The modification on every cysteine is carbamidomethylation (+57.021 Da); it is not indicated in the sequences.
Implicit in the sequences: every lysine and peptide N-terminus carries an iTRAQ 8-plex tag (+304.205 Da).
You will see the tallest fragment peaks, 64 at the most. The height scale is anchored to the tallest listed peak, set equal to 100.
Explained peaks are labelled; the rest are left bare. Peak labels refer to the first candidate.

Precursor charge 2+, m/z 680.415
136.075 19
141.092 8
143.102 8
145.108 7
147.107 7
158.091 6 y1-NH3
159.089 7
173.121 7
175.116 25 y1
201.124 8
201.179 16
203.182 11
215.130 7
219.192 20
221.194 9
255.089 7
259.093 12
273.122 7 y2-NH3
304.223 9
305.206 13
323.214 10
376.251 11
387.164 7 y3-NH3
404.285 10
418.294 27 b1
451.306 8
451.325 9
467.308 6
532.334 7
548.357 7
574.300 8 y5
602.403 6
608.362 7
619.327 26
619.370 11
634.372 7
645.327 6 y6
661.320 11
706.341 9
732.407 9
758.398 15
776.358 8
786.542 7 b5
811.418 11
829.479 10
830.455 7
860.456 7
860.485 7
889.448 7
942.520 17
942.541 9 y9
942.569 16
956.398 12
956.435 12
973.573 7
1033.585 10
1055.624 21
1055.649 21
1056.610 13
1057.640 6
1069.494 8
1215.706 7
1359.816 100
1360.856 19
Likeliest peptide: LLALAGINDR, probable, 90%
Elemental formula: C53[13C]7H106N17[15N]O17 | Matched intensity: 13% | Backbone bonds with an ion: 4 of 9 | Organism: Arachis hypogaea | Measured neutral mass: 1358.815 Da

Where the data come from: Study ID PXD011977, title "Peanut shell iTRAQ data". Sampled organism(s): Arachis hypogaea. Sample conditions: run type: fraction series; material: shell; extract: high-pH reversed-phase peptide fraction; itraq channels: mixed treatment conditions. The sample was digested using trypsin. Measurements were performed with TripleTOF 5600 as the instrument.